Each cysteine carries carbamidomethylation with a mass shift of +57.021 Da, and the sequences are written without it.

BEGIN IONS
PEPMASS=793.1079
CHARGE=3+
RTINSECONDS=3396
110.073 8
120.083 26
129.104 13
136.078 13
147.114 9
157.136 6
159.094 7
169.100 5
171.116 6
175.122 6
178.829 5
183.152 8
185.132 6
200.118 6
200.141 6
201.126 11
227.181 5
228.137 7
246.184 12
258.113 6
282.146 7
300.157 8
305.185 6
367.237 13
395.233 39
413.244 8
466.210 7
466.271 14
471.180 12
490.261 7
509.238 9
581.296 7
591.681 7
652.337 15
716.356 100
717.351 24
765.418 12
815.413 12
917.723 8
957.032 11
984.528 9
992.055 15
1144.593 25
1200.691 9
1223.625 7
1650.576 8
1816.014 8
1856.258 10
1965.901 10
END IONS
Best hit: (-17.03)-QVALADAILINKTDLVPEEDVK [very strong, 99%]
Modifications: cyclisation to pyroglutamate on the N-terminus; Formula: C106H177N25O36; Calculated monoisotopic mass: 2376.2788 Da; Precursor mass error: +9.7 ppm; Bond coverage: 12 of 21; Precursor neutral mass: 2376.302 Da; Residues whose order the peaks leave open: Q1-A3, L9-K12, T13-L15, P17-E18, E19-D20
What each peak is:
- 716.356: y6
- 395.233: b4
- 1144.593: y10
- 652.337: b7
- 992.055: y18^2
- 466.271: b5
- 129.104: y1-H2O
- 367.237: a4
- 471.180: internal PEED
- 815.413: y7
- 246.184: y2
- 765.418: b8
- 147.114: y1
- 413.244: internal DAIL
- 300.157: internal LAD
- 490.261: y4
- 581.296: b6
- 228.137: internal IN
- 282.146: b3
- 157.136: internal AL-CO
- 258.113: internal ADA
- 200.141: internal IN-CO
- 185.132: internal AL
- 171.116: internal VA

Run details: Biological source: Homo sapiens. Digestion: trypsin. Ion dissociation was performed by HCD.